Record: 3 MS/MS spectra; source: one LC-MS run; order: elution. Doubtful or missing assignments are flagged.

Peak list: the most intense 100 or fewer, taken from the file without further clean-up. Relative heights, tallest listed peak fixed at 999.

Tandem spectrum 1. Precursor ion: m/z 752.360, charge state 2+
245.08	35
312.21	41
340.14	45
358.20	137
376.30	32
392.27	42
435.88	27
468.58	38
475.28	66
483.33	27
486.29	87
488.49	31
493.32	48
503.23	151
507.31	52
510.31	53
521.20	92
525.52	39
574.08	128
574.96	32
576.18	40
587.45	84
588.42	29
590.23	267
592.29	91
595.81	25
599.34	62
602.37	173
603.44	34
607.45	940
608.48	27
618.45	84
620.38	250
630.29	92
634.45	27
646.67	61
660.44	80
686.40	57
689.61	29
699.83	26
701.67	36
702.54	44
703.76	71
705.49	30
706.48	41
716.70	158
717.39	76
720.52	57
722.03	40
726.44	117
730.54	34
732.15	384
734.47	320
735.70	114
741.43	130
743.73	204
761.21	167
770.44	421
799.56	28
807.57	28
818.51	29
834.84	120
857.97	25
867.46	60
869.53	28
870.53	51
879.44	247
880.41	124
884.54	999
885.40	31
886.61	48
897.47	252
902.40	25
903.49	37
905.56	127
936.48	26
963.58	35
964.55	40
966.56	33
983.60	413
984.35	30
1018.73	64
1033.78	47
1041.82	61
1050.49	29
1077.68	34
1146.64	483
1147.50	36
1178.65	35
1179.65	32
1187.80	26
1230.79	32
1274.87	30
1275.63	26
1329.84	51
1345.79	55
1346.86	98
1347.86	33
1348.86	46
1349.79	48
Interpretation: EDIYVNYPTFSR (secure, 99%)
Explained intensity: 57% | Species: Homo sapiens | Residues the ladder does not order: E1-D2, T9-R12
Interpreted peaks: 510.31 (y4), 607.45 (y5 +P), 770.44 (y6 +Y), 884.54 (y7 +N), 983.60 (y8 +V), 1146.64 (y9 +Y), 574.08 (y9(2+)), 630.29 (y10(2+) +I), 245.08 (b2 +ED), 358.20 (b3 +I), 521.20 (b4 +Y), 620.38 (b5 +V), 734.47 (b6 +N), 897.47 (b7 +Y), 392.27 (y3-NH3), 867.46 (y7-NH3), 340.14 (b3-H2O), 503.23 (b4-H2O), 602.37 (b5-H2O), 717.39 (b6-NH3), 879.44 (b7-H2O), 592.29 (a5), 869.53 (a7), 743.73 (parent-H2O(2+)), 603.44 (b5-H2O 13C), 608.48 (y5 13C), 885.40 (y7 13C), 1147.50 (y9 13C)

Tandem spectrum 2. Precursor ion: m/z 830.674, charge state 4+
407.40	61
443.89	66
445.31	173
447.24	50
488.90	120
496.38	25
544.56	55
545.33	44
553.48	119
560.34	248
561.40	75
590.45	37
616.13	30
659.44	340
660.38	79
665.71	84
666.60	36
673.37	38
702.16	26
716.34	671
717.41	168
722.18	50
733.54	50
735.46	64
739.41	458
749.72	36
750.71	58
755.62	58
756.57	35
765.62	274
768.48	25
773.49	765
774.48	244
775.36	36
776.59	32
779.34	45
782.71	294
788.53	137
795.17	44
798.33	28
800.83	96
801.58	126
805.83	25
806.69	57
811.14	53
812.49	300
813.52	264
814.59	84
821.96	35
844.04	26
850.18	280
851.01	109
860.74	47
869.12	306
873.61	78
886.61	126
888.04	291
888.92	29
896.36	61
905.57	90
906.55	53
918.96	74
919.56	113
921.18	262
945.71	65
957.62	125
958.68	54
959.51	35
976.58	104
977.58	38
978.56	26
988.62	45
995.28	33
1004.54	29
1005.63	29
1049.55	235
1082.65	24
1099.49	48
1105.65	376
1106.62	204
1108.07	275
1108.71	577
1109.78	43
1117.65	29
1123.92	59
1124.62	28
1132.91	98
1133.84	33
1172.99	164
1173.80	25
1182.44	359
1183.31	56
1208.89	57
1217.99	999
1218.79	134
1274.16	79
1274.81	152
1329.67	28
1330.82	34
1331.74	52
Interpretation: [+229.1629]-SIDNPGYEPEVVAVHPGGDTVAIGGVDGNVR (secure, 99%)
Explained intensity: 51% | Species: Homo sapiens | Cleavage: one end was not made by the enzyme | Residues the ladder does not order: S1-Y7, P9-E10, A13-V14, H15-G17, G18-T20, G25-V26, G28-R31
Interpreted peaks: 445.31 (y4), 560.34 (y5 +D), 716.34 (y7 +GV), 773.49 (y8 +G), 886.61 (y9 +I), 957.62 (y10 +A), 1329.67 (y14), 665.71 (y14(2+)), 811.14 (y17(2+) +HPG), 945.71 (y20(2+) +VAV), 1108.07 (y23(2+) +PEV), 976.58 (b7), 488.90 (b7(2+)), 1105.65 (b8 +E), 553.48 (b8(2+)), 1331.74 (b10 +PE), 765.62 (b12(2+) +VV), 1132.91 (b20(2+)), 1182.44 (b21(2+) +V), 1217.99 (b22(2+) +A), 659.44 (y6 or b4), 739.41 (y23(3+) or b5-NH3), 561.40 (y5 13C), 717.41 (y7 13C), 774.48 (y8 13C), 958.68 (y10 13C), 977.58 (b7 13C), 1106.62 (b8 13C)

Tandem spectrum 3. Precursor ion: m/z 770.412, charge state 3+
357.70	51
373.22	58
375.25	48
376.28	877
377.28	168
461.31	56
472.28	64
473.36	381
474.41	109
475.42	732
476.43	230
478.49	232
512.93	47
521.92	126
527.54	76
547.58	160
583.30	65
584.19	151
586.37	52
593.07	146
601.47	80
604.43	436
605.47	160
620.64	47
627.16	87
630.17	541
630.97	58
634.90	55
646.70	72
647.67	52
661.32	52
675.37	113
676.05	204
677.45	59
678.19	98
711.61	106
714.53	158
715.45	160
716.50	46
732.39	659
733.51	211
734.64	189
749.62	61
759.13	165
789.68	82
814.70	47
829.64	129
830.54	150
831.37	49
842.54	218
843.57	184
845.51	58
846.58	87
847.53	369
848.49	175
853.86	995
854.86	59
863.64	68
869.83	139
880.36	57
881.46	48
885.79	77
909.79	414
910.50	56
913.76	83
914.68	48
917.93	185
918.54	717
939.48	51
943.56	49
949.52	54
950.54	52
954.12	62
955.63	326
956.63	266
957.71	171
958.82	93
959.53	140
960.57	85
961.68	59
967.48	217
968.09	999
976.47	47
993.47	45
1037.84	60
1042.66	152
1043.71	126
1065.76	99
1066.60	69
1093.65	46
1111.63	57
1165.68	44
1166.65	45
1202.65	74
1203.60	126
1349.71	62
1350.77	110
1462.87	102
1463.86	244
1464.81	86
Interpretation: [+229.1629]-ENQLQLSC[+57.0215]FIN[+0.9840]QEVK[+229.1629] (favoured, 70%); alternatively [+229.1629]-ENQLQLSC[+57.0215]FINQ[+0.9840]EVK[+229.1629] (outside chance, 25%)
The fragments leave the site open.
Species: Homo sapiens
Interpreted peaks for the first candidate: 376.28 (y1 +K[+229.1629]), 475.42 (y2 +V), 604.43 (y3 +E), 847.53 (y5 +N[+0.9840]Q), 960.57 (y6 +I), 678.19 (y9(2+) +SC[+57.0215]F), 473.36 (b2 +[+229.1629]-EN), 601.47 (b3 +Q), 842.54 (b5 +LQ), 955.63 (b6 +L), 478.49 (b6(2+)), 1042.66 (b7 +S), 521.92 (b7(2+)), 1202.65 (b8 +C[+57.0215]), 1349.71 (b9 +F), 675.37 (b9(2+)), 1462.87 (b10 +I), 853.86 (b12(2+) +N[+0.9840]Q), 917.93 (b13(2+) +E), 586.37 (y3-H2O), 715.45 (y4-NH3), 830.54 (y5-NH3), 943.56 (y6-NH3), 583.30 (b3-H2O), 512.93 (b7-H2O(2+)), 593.07 (b8-H2O(2+)), 714.53 (b4 or y4-H2O), 789.68 (b11(2+) or y11-H2O(2+)), 377.28 (y1 13C), 474.41 (b2 13C), 476.43 (y2 13C), 605.47 (y3 13C), 716.50 (y4-NH3 13C), 831.37 (y5-NH3 13C), 848.49 (y5 13C), 961.68 (y6 13C), 1043.71 (b7 13C)

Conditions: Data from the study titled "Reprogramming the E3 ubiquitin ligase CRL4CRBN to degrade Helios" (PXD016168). Species of origin: Homo sapiens. The proteins had been digested by trypsin. Note that the data were acquired on Orbitrap Fusion Lumos with CID fragmentation. Fragment m/z values are accurate only to about 0.5.